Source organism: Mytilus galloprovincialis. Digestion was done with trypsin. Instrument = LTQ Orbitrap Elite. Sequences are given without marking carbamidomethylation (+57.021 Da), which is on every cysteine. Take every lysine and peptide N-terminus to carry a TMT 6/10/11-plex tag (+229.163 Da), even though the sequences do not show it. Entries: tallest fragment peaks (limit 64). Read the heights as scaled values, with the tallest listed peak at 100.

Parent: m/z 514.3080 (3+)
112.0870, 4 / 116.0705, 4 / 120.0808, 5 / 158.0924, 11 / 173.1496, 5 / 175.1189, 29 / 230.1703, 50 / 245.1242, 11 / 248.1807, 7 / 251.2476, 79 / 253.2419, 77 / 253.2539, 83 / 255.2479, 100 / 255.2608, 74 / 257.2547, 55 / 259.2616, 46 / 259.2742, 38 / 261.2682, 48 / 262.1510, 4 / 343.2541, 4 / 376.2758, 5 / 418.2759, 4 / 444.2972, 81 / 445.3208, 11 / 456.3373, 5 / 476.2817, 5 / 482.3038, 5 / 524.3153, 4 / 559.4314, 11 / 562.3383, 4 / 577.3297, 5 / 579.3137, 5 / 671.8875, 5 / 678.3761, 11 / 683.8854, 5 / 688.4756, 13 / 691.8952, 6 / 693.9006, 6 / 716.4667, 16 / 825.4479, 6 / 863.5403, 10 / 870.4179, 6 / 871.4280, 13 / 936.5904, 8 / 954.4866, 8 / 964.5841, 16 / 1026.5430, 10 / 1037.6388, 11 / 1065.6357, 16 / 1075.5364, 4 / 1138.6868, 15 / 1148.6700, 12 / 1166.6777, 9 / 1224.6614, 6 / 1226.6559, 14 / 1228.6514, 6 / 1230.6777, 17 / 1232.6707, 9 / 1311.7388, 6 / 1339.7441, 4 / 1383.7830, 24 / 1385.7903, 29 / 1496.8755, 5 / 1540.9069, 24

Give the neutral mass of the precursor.
In daltons, 1539.902, from (m/z − 1.00728) × 3.

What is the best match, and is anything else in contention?
KEFTTTLSR
ID confidence: 99%

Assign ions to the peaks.
112.0870 (Imm-R-NH3), 120.0808 (Imm-F), 158.0924 (y1-NH3), 175.1189 (y1), 230.1703 (intact tag), 245.1242 (y2-NH3), 262.1510 (y2), 476.2817 (y4), 524.3153 (b5-H2O^2+), 559.4314 (a1), 577.3297 (y5), 678.3761 (y6), 688.4756 (a2), 716.4667 (b2), 825.4479 (y7), 863.5403 (b3), 936.5904 (a4), 954.4866 (y8), 964.5841 (b4), 1037.6388 (a5), 1065.6357 (b5), 1138.6868 (a6), 1148.6700 (b6-H2O), 1166.6777 (b6), 1540.9069 (p)

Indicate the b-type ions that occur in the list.
b2, b3, b4, b5 and b6.

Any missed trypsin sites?
1 left uncut: after K1.